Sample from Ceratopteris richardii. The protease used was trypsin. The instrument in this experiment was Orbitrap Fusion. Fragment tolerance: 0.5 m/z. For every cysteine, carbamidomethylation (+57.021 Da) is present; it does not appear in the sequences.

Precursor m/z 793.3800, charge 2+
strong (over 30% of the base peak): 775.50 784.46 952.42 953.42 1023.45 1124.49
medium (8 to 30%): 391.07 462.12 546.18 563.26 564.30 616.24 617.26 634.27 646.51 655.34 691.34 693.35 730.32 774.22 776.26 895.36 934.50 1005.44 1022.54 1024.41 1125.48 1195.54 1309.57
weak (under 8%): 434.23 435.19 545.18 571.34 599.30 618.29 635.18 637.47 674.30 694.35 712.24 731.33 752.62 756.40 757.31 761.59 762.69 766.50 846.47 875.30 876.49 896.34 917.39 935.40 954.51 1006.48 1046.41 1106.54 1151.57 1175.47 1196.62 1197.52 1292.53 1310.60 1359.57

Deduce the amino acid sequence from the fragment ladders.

At charge 2+, a precursor m/z of 793.3800 gives a neutral mass of 1584.745 Da.

With water plus a proton (19.018) as the starting point, the y ladder from the C-terminus reads:
y? 435.19: +416.17 = a stretch of undetermined residues
y? 564.30: +129.11 = E
y? 693.35: +129.05 = E
y? 895.36: +202.01 = possibly A + M, or D + S, or T + T (order not shown)
y? 952.42: +57.06 = G
y? 1023.45: +71.03 = A
y? 1124.49: +101.04 = T
y? 1195.54: +71.05 = A
y? 1309.57: +114.03 = N
From the last y ion to the intact peptide (MH+): 276.18 = possibly E + F, or E + M(+15.99), or L/I + Y (order not shown)

b ions in order from the N-terminus, measured from a proton (1.007):
b? 391.07: +390.06 = a stretch of undetermined residues
b? 462.12: +71.05 = A
b? 563.26: +101.14 = T
b? 634.27: +71.01 = A
b? 691.34: +57.07 = G
b? 1022.54: +331.20 = a stretch of undetermined residues
b? 1151.57: +129.03 = E
End of the b ladder to MH+ - H2O: 416.17 = a stretch of undetermined residues

Putting the steps together: {276.18}NATAG{202.01}EE{416.17}. This is not a full sequence.

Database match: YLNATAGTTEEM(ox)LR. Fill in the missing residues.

276.18: YL, 276.147 by calculation
202.01: TT, 202.095 by calculation
416.17: M(ox)LR, 416.221 by calculation
Peptide mass: 1584.745 Da (calculated).

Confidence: very high, 99%
Fragment matches: 435.19 = y3, 564.30 = y4, 693.35 = y5, 895.36 = y7, 952.42 = y8, 1023.45 = y9, 1124.49 = y10, 1195.54 = y11, 1309.57 = y12, 655.34 = y12++, 391.07 = b3, 462.12 = b4, 563.26 = b5, 634.27 = b6, 691.34 = b7, 1022.54 = b10, 1151.57 = b11, 1106.54 = y10-H2O, 1292.53 = y12-NH3, 646.51 = y12-H2O++, 545.18 = b5-H2O, 546.18 = b5-NH3, 616.24 = b6-H2O, 674.30 = b7-NH3, 875.30 = b9-H2O, 434.23 = a4, 1005.44 = b10-NH3 or y9-H2O, 784.46 = prec-H2O++, 635.18 = b6 isotope, 694.35 = y5 isotope, 896.34 = y7 isotope, 953.42 = y8 isotope, 1024.41 = y9 isotope, 1125.48 = y10 isotope, 1196.62 = y11 isotope, 1310.60 = y12 isotope